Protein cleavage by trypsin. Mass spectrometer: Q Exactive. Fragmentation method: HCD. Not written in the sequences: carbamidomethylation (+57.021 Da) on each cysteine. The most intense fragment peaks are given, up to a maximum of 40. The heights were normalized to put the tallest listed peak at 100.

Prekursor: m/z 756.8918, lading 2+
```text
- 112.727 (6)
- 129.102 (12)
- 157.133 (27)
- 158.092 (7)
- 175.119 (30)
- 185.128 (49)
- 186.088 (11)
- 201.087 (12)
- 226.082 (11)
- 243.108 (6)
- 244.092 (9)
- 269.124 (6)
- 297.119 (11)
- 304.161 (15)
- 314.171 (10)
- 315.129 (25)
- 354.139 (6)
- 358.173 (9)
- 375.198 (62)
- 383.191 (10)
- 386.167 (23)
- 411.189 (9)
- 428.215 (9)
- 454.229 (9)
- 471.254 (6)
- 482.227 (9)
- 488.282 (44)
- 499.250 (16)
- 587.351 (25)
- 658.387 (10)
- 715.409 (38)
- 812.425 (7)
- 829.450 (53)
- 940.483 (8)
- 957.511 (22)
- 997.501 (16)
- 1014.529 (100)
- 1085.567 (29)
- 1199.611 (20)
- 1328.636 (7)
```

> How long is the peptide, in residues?
Its length is 15 residues.

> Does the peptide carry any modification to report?
No modifications to list.

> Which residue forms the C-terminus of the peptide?
R (arginine).

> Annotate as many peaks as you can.
175.119,y1 +R
304.161,y2 +E
375.198,y3 +A
488.282,y4 +I
587.351,y5 +V
658.387,y6 +A
715.409,y7 +G
829.450,y8 +N
957.511,y9 +Q
1014.529,y10 +G
1085.567,y11 +A
1199.611,y12 +N
185.128,b2 +IA
314.171,b3 +E
428.215,b4 +N
499.250,b5 +A
158.092,y1-NH3
358.173,y3-NH3
471.254,y4-NH3
812.425,y8-NH3
940.483,y9-NH3
997.501,y10-NH3
411.189,b4-NH3
482.227,b5-NH3
157.133,a2
186.088,internal NA
201.087,internal AE
226.082,internal EN-H2O
243.108,internal QN
244.092,internal EN
297.119,internal AEN-H2O
315.129,internal AEN
386.167,internal AENA

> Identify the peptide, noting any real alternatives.
IAENAGQNGAVIAER
Est. probability: 99%

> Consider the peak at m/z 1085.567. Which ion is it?
Assignment for m/z 1085.567: y11, i.e. the last 11 residues (AGQNGAVIAER), charge 1+.

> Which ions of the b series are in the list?
b2, b3, b4 and b5.

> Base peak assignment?
The ion y10 gives the peak at m/z 1014.529; it corresponds to the last 10 residues (GQNGAVIAER), charge 1+.

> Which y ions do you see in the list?
y1, y2, y3, y4, y5, y6, y7, y8, y9, y10, y11 and y12.